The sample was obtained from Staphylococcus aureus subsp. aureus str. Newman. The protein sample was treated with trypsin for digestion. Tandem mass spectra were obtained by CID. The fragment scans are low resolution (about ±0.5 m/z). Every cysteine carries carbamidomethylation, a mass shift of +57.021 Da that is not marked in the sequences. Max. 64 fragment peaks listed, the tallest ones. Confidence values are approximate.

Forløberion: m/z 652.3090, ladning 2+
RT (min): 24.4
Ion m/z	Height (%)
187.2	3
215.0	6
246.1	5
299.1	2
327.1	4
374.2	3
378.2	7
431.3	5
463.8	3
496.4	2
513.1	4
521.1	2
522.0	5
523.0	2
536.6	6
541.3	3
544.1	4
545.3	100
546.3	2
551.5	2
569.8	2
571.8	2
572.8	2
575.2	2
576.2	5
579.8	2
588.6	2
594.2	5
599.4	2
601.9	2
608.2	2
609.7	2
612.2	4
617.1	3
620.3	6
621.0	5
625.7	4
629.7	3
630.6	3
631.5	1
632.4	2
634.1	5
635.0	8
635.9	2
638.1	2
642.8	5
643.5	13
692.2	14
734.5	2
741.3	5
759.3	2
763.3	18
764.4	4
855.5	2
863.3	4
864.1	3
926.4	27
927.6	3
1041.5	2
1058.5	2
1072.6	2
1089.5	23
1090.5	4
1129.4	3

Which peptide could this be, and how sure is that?
TIYYAM(+15.99)NGQAR
Probability: 99%
Runners-up: none found

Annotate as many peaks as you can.
a2 187.2 | b2 215.0 | y2 246.1 | y3 374.2 | b3 378.2 | y4 431.3 | y8++ 463.8 | b4 541.3 | y5 545.3 | y5 isotope 546.3 | b5-H2O 594.2 | y10++ 601.9 | b5 612.2 | parent-H2O++ 643.5 | y6 692.2 | b6-H2O 741.3 | b6 759.3 | y7 763.3 | y7 isotope 764.4 | y8 926.4 | y8 isotope 927.6 | b9 1058.5 | y9 1089.5 | y9 isotope 1090.5 | b10 1129.4

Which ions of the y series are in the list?
y2, y3, y4, y5, y6, y7, y8, y9 and y10.

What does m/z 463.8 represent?
What appears at m/z 463.8 is y8++, namely the last 8 residues (YAMNGQAR), charge 2+.

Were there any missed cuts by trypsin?
None were missed.

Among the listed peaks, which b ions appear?
b2, b3, b4, b5, b6, b9 and b10.